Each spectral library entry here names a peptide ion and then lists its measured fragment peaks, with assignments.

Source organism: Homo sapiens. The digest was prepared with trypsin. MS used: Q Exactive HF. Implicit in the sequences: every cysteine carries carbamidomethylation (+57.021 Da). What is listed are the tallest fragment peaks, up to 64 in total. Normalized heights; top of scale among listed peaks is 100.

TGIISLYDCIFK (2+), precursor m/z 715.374
147.112	22	y1
159.076	32	b2
159.091	22	?
169.096	16	?
173.130	14	?
175.120	34	?
183.149	11	?
185.166	17	?
186.087	23	?
199.180	74	?
201.122	100	?
204.134	14	?
210.150	12	?
227.141	18	?
227.173	33	?
228.136	11	?
229.119	86	?
244.165	15	a3
246.126	14	?
254.150	12	b3-H2O
256.131	11	?
261.122	13	?
272.162	96	b3
274.120	14	?
283.144	12	?
294.179	38	y2
296.194	11	?
319.160	22	?
328.189	35	?
341.180	20	?
389.150	13	int DCI
415.198	17	?
432.242	12	?
439.133	22	?
461.207	15	?
479.217	12	int SLYD
489.235	15	?
524.328	12	?
525.334	12	?
530.228	11	?
567.286	35	y4
572.870	20	?
573.373	34	?
597.415	14	?
621.238	14	?
682.325	25	y5
692.364	53	?
710.486	14	?
838.522	15	?
839.539	12	?
845.397	47	y6
958.474	27	y7
959.459	12	?
1045.490	81	y8
1048.696	28	?
1049.668	19	?
1057.597	13	?
1058.595	21	?
1144.697	15	?
1145.738	41	?
1158.583	41	y9
1232.780	15	?
1233.756	19	?
1401.847	12	?
Estimated confidence: almost certain, 99%